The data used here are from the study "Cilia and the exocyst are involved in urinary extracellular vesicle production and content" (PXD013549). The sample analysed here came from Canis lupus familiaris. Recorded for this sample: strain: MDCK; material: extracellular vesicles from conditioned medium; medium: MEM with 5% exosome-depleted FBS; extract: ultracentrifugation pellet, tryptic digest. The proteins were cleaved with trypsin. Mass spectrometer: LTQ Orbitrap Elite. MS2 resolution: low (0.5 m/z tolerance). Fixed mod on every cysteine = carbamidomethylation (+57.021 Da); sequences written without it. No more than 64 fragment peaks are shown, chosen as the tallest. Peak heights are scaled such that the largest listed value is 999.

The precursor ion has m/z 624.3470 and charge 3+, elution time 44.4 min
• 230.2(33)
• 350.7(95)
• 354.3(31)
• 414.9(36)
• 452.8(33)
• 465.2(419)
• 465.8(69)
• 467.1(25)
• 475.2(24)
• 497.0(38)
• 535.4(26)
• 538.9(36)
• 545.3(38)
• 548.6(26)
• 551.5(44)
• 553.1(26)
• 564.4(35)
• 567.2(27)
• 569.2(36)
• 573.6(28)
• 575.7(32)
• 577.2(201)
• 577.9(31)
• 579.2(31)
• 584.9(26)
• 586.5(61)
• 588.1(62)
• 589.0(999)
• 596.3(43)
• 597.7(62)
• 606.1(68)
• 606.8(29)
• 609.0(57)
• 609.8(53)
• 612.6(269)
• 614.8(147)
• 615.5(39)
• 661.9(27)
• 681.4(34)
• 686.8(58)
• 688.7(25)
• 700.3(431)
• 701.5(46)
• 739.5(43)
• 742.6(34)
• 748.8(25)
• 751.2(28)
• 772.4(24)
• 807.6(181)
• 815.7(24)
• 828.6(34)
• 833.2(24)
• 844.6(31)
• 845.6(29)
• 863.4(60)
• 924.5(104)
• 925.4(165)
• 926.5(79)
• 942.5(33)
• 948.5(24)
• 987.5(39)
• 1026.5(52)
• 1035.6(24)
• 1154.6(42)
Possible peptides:
1. QEIQSLKDTKPQVQTK [very high, 99%]
Formula: C80H139N23O28 | Calculated monoisotopic mass: 1870.0160 Da | Share of listed intensity explained: 37% | Backbone bonds with an ion: 5 of 15 | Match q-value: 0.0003 | Order not shown by the fragments: Q1-E2, I3-D8, P11-Q12, V13-K16
Explained peaks:
- 475.2: y4
- 700.3: y6 +PQ
- 350.7: y6++
- 828.6: y7 +K
- 465.2: y8++ +T
- 807.6: y14++
- 942.5: b8
- 569.2: b5-NH3
- 681.4: b6-H2O
- 924.5: b8-H2O
- 925.4: b8-NH3
- 577.2: b10-H2O++
- 701.5: y6 13C
- 926.5: b8-NH3 13C